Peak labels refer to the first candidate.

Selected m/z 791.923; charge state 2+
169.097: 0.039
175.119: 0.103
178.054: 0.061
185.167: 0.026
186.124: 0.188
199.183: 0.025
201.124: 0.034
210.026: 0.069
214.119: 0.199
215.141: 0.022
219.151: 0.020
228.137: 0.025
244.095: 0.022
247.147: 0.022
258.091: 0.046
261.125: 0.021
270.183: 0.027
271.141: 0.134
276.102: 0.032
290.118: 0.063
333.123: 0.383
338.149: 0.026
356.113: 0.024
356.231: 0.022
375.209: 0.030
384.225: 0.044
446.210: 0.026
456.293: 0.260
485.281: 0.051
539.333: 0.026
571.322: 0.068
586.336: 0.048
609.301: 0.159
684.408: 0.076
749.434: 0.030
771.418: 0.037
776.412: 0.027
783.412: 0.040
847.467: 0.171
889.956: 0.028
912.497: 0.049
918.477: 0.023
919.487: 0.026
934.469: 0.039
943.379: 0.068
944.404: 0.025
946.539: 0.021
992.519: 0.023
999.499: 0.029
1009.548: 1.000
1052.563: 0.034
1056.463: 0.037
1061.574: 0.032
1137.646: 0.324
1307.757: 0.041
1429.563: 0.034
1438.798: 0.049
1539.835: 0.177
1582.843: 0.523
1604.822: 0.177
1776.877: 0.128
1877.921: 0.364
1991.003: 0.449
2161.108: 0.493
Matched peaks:
m/z 175.12: y1
m/z 258.09: b2-H2O
m/z 276.10: b2
m/z 333.12: b3
m/z 446.21: b4
m/z 749.43: y6
m/z 783.41: precursor-NH3^2
m/z 912.50: y7
m/z 992.52: y8-NH3
m/z 1009.55: y8
m/z 1137.65: y9
m/z 1307.76: y11
m/z 1438.80: y12
m/z 1582.84: precursor
Possible peptides:
#1 (+43.01)-TMGIKPYTINVFR - 90%
Calculated mass: 1581.8337 Da
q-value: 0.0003
From protein: Endoplasmic reticulum transmembrane helix translocase (SPF1, P39986)
Location: 248-260
Taxon: Saccharomyces cerevisiae

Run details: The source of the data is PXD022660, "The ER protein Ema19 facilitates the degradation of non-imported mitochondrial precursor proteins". Organisms in this study: Chlamydomonas reinhardtii and Saccharomyces cerevisiae. The sample: material: cell lysate; medium: full medium with 2% glucose; extract: GFP-Trap co-immunoprecipitation, on-bead tryptic digest. The proteins were cleaved with trypsin. Measurements were performed with Q Exactive HF as the instrument. The peak lists were processed by MaxQuant, which moves fragments of known charge to their 1+ m/z.